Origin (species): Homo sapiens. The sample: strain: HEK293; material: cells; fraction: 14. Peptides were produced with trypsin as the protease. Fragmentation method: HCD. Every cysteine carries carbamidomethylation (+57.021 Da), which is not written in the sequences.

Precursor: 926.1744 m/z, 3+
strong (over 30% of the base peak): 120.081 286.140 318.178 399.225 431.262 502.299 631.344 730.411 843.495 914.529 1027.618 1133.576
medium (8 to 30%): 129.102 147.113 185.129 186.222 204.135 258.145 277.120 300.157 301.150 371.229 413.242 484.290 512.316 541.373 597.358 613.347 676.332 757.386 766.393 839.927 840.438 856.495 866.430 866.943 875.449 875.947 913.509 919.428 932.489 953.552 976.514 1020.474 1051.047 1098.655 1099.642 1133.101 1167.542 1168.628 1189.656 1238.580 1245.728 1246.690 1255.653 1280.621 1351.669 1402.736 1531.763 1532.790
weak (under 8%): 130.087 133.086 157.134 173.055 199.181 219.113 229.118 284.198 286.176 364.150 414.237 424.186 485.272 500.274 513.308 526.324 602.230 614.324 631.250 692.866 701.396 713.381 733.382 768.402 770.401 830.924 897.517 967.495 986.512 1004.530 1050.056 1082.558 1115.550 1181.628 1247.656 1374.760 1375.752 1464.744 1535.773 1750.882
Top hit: DGLILTSRGPGTSFEFALAIVEALNGK
P(correct): 0.99
Formula: C125H202N32O39
Cleavages seen: 22 of 26
Source protein: Parkinson disease protein 7 (PARK7, Q99497)
Position in protein: 149-175
Neutral mass: 2775.501 Da
Ions assigned: 120.081 -> F immonium | 129.102 -> y1-H2O | 130.087 -> y1-NH3 | 147.113 -> y1 | 157.134 -> internal-AL-CO | 173.055 -> b2 | 185.129 -> internal-AL | 204.135 -> y2 | 219.113 -> internal-FA | 229.118 -> internal-VE | 258.145 -> a3 | 277.120 -> internal-FE | 284.198 -> internal-GLI | 286.140 -> b3 | 300.157 -> internal-VEA | 301.150 -> y3-NH3 | 318.178 -> y3 | 364.150 -> internal-SFE | 371.229 -> a4 | 399.225 -> b4 | 413.242 -> y8-H2O^2+ | 414.237 -> y4-NH3 | 424.186 -> internal-FEF | 431.262 -> y4 | 485.272 -> y5-NH3 | 502.299 -> y5 | 512.316 -> b5 | 613.347 -> b6 | 614.324 -> y6-NH3 | 631.344 -> y6 | 692.866 -> b14-H2O^2+ | 713.381 -> y7-NH3 | 730.411 -> y7 | 757.386 -> b15-H2O^2+ | 766.393 -> b15^2+ | 830.924 -> b16-H2O^2+ | 839.927 -> b16^2+ | 843.495 -> y8 | 856.495 -> b8 | 866.430 -> b17-H2O^2+ | 866.943 -> b17-NH3^2+ | 875.449 -> b17^2+ | 875.947 -> b17^2+ iso1 | 897.517 -> y9-NH3 | 913.509 -> b9 | 914.529 -> y9 | 932.489 -> y18^2+ | 967.495 -> b19^2+ | 1027.618 -> y10 | 1082.558 -> y21^2+ | 1098.655 -> y11 | 1133.101 -> y22^2+ | 1168.628 -> b12 | 1189.656 -> y23^2+ | 1245.728 -> y12 | 1255.653 -> b13 | 1374.760 -> y13 | 1402.736 -> b14 | 1531.763 -> b15